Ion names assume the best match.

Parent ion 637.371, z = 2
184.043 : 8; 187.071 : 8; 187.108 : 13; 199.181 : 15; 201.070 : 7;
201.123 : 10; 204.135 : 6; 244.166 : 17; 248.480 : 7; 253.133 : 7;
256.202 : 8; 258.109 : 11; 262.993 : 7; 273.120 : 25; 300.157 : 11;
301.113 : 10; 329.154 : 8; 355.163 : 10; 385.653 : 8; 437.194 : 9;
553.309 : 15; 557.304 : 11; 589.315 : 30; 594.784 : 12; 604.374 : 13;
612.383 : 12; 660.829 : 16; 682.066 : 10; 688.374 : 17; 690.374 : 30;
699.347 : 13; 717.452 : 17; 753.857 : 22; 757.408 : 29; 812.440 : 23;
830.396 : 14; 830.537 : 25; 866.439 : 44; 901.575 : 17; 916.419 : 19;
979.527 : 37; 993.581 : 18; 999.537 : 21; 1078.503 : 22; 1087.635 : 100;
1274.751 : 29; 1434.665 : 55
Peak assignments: 187.108 b(2), 258.109 internal-DAA, 355.163 b(4)-H2O, 604.374 y(5), 717.452 y(6), 757.408 b(8), 830.537 y(7), 901.575 y(8), 999.537 b(10), 1087.635 y(10)
Hits:
1) SVDAALLSEIKK 0.99
Chemical formula: C56H100N14O19; Intensity explained: 29%; Protein: Large ribosomal subunit protein eL6 (RPL6, A0A1D8PCX8); Observed mass: 1272.727 Da; Residues whose order the peaks leave open: S1-V2, D3-A4, E9-I10

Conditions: The sample was taken from Candida albicans. The study develops mass spectrometry and bioinformatics pipelines to detect low-level amino acid misincorporation across the Candida albicans proteome. It compares a wild-type strain with an engineered strain that misincorporates leucine at high levels at CUG codons. Each lysate was split into 8 gel fractions, and the fractions were reinjected using exclusion lists. Sample details: strain: T0; genotype: wild type; material: cells; medium: YPD; time: exponential phase (OD 1.0-1.5). Digestion enzyme: trypsin. MS instrument: Q Exactive.